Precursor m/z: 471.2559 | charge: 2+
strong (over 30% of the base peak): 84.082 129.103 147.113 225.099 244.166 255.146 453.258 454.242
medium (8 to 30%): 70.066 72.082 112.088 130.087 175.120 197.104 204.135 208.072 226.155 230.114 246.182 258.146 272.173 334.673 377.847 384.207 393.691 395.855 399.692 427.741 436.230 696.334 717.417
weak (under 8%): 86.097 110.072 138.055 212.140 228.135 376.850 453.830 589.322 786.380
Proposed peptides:
- SHKDEVVK, 99%
Calculated monoisotopic mass: 940.4978 Da
Precursor mass error: -0.6 ppm
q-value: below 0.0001
Protein: Ras GTPase-activating-like protein IQGAP1 (IQGAP1, P46940)
Location: 804-811
Organism: Homo sapiens
Neutral mass: 940.497 Da
Interpreted peaks:
129.103  y1-H2O
84.082  immonium K-NH3
225.099  b2
147.113  y1
130.087  y1-NH3
717.417  y6
72.082  immonium V
427.741  y7++
246.182  y2
696.334  b6
197.104  a2
589.322  y5
110.072  immonium H

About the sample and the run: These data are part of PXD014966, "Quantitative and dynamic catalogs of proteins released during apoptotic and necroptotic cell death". The analysed material came from Homo sapiens. The study maps proteins released by human myeloid cells undergoing TNF-induced apoptosis or necroptosis using label-free proteomics in time-course experiments. These runs are total proteomes of cells treated with vehicle, a caspase inhibitor, or TNF plus a SMAC mimetic for 1 to 7 hours. Sample details: time: 1 h; method: label-free. Digestion: trypsin. Fragmentation was done with HCD.